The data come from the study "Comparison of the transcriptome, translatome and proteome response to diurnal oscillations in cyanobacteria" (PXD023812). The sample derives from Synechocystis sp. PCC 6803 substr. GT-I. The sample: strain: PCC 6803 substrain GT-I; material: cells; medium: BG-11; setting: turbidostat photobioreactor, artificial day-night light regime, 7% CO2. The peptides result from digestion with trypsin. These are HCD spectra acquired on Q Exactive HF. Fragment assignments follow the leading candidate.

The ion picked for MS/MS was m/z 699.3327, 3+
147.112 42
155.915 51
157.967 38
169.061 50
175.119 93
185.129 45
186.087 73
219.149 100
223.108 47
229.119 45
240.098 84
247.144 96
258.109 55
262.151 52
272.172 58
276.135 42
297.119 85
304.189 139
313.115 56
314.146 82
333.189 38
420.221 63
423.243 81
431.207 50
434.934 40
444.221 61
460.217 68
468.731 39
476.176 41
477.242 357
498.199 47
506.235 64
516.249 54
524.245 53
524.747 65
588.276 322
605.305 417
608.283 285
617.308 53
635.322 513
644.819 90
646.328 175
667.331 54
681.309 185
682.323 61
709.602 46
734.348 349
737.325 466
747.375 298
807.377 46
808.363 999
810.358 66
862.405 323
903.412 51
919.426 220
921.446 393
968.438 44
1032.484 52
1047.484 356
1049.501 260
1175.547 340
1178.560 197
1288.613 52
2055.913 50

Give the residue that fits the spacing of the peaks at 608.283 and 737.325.
Gap: 129.042 | Match: glutamate (E) | Residue mass: 129.043

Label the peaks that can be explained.
y1 175.119 | y3 333.189 | y4 420.221 | y5 477.242 | y6 608.283 | y7 737.325 | y8 808.363 | y9 921.446 | y10 1049.501 | b4 506.235 | b5 605.305 | b6 734.348 | b7 862.405 | b8 919.426 | b8^2+ 460.217 | b9 1047.484 | b9^2+ 524.245 | b10 1175.547 | b10^2+ 588.276 | b11^2+ 644.819 | y10-17 1032.484 | y10-18^2+ 516.249 | IA internal 185.129 | QG internal 186.087 | VE internal 229.119 | EQ-18 internal 240.098 | EQ internal 258.109 | QGQ internal 314.146 | b9^2+ 13C 524.747

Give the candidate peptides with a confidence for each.
RGEYVEQGQQIAEMGSTGR
How sure: high

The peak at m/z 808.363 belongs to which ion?
What appears at m/z 808.363 is y8, namely the last 8 residues (AEMGSTGR), charge 1+.

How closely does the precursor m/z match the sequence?
Referenced to the computed m/z of 699.3324, the error is +0.5 ppm.

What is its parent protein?
Lipoprotein NlpD (nlpD, P74517), residues 669 to 687.